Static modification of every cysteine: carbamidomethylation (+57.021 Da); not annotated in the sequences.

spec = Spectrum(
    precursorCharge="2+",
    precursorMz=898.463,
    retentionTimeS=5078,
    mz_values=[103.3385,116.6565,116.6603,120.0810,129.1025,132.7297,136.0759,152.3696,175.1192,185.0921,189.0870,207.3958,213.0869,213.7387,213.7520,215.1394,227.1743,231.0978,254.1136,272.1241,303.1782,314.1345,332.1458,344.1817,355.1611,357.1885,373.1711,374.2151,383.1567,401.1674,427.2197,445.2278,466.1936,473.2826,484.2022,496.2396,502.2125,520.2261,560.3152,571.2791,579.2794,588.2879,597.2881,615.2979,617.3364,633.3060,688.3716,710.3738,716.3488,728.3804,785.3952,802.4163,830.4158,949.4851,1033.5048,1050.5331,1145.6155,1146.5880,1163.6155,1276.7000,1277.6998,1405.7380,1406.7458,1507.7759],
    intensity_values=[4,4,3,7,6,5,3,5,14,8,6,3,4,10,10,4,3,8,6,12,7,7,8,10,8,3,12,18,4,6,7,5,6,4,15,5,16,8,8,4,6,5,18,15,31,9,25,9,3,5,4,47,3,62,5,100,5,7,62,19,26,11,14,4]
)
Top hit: TSTTELLTFNAGSVAQR
P(correct): 99%
Elemental formula: C76H126N22O28
Calculated monoisotopic mass: 1794.9112 Da
Explained intensity: 78%
Bond coverage: 14 of 16
From protein: Uncharacterized protein (AWC38_SpisGene19252, A0A2B4RH34)
Taxon: Stylophora pistillata
Observed mass: 1794.911 Da
Residues whose order the peaks leave open: T1-S2
Peak labels:
* 120.0810 = imm F
* 175.1192 = y1
* 189.0870 = b2
* 213.0869 = TE-18 internal
* 215.1394 = LT internal
* 227.1743 = LL internal
* 231.0978 = TE internal
* 272.1241 = b3-18
* 303.1782 = y2
* 314.1345 = TTE-18 internal
* 332.1458 = TTE internal
* 344.1817 = TEL internal
* 357.1885 = y3-17
* 373.1711 = b4-18
* 374.2151 = y3
* 445.2278 = TTEL internal
* 473.2826 = y4
* 502.2125 = b5-18
* 520.2261 = b5
* 560.3152 = y5
* 615.2979 = b6-18
* 617.3364 = y6
* 633.3060 = b6
* 688.3716 = y7
* 728.3804 = b7-18
* 785.3952 = y8-17
* 802.4163 = y8
* 949.4851 = y9
* 1033.5048 = y10-17
* 1050.5331 = y10
* 1145.6155 = y11-18
* 1146.5880 = y11-17
* 1163.6155 = y11
* 1276.7000 = y12
* 1277.6998 = y12+i
* 1405.7380 = y13
* 1406.7458 = y13+i

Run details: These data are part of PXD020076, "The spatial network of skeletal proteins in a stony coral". Sampled organism(s): Stylophora pistillata. Sample conditions: material: skeleton (cleaned skeletal powder); treatment: BS3 cross-linking; extract: EDTA-soluble skeletal organic matrix. The digestion used trypsin. MS instrument: Q Exactive HF.